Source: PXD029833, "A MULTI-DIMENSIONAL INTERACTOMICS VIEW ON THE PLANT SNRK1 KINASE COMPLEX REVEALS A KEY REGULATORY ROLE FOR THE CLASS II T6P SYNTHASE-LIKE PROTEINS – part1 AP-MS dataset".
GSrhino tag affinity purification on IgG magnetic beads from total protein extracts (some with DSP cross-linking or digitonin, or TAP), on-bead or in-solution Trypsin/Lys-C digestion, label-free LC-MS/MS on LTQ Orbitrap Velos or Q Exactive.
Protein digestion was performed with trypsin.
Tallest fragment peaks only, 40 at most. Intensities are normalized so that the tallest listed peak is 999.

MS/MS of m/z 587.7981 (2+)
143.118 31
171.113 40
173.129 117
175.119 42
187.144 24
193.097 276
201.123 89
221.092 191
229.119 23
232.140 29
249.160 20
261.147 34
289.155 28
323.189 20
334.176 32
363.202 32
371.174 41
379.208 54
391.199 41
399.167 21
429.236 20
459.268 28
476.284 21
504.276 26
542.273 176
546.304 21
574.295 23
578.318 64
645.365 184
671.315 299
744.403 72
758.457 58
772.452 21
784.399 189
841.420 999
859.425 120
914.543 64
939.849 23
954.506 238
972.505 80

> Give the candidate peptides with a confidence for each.
1. GYIGLEYFGR 99%

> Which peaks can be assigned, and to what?
y7 841.420
y5 671.315
a2 193.097
y8 954.506
b2 221.092
y6 784.399
y4 542.273
y3 379.208
y1 175.119
b4 391.199
int. IG 171.113
a4 363.202
b3 334.176
int. IG-CO 143.118
y2 232.140
b5 504.276
a5 476.284

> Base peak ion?
Ion: y7. m/z: 841.420. Corresponds to the last 7 residues (GLEYFGR), charge 1+.

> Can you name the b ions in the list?
b2, b3, b4 and b5.